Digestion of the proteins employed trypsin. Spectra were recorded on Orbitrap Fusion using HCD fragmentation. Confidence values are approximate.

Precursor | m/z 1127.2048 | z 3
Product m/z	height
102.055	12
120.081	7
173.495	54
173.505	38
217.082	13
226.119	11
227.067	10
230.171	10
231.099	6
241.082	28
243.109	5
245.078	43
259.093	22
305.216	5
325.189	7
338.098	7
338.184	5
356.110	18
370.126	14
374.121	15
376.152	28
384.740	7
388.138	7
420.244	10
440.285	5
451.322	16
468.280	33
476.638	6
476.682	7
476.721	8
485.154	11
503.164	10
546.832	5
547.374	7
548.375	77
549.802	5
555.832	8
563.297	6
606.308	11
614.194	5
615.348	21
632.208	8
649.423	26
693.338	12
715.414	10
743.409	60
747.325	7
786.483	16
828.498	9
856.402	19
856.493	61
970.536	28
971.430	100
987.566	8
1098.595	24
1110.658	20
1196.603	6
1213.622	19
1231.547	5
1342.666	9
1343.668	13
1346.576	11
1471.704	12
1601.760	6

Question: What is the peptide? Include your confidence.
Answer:
1. [TMTpro]-DGESYDPYDFSEAETQMPQVHTPK[TMTpro] | 99%

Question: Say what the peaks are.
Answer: {"451.32": "y1", "548.38": "y2", "649.42": "y3", "786.48": "y4", "1110.66": "y7", "555.83": "y7++", "420.24": "b1", "606.31": "b3", "693.34": "b4", "856.40": "b5", "971.43": "b6", "1231.55": "b8", "1346.58": "b9", "384.74": "y4-H2O++", "546.83": "y7-H2O++", "325.19": "PQV internal", "338.18": "VHT internal", "376.15": "YDP internal", "563.30": "PQVHT internal", "102.06": "imm(E)", "120.08": "imm(F)", "305.22": "cleaved tag"}

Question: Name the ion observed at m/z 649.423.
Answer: At m/z 649.423: y3, corresponding to the last 3 residues (TPK), charge 1+.

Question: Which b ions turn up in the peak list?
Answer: b1, b3, b4, b5, b6, b8 and b9.

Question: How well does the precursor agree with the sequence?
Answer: Theoretical m/z = 1127.2022, thus error = +2.3 ppm.